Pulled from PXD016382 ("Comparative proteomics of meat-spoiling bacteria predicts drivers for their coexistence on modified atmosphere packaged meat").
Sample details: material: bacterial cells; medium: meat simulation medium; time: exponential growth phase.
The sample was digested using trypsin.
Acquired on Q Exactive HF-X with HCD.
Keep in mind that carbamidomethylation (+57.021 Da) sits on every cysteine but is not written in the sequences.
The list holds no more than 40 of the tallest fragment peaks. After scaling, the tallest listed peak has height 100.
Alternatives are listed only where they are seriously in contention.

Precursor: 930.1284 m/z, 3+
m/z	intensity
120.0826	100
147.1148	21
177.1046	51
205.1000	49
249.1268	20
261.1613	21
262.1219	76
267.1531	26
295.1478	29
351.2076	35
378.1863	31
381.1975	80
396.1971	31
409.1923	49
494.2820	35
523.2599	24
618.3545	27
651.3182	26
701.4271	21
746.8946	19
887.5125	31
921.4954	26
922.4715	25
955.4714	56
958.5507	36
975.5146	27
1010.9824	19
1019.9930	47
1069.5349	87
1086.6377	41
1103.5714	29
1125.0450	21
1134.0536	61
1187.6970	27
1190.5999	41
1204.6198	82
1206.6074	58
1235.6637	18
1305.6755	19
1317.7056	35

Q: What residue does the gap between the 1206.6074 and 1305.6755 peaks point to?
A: The interval measures 99.0681 and matches valine (V), residue mass 99.0684.

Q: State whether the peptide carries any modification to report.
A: No reportable modification.

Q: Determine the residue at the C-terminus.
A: That is lysine (K).

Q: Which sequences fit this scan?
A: GFGFIEVEGGEDVFVHFSAIQGDGFK
P(correct): 0.99

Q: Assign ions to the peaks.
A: 147.1148 [y1], 351.2076 [y3], 523.2599 [y5], 922.4715 [y9], 1206.6074 [y11], 1305.6755 [y12], 955.4714 [y18^2], 1019.9930 [y19^2], 1134.0536 [y21^2], 1190.5999 [y22^2], 205.1000 [b2], 262.1219 [b3], 409.1923 [b4], 651.3182 [b6], 1010.9824 [y19-H2O^2], 1125.0450 [b21-NH3^2], 177.1046 [a2], 381.1975 [a4], 261.1613 [FI internal], 120.0826 [Imm-F]
Likely interfering peptide: FFTFLTQDEISALAEK (2+, m/z 930.49): 295.1478 [b2], 396.1971 [b3], 618.3545 [y6], 975.5146 [y9], 1103.5714 [y10], 1204.6198 [y11], 1317.7056 [y12]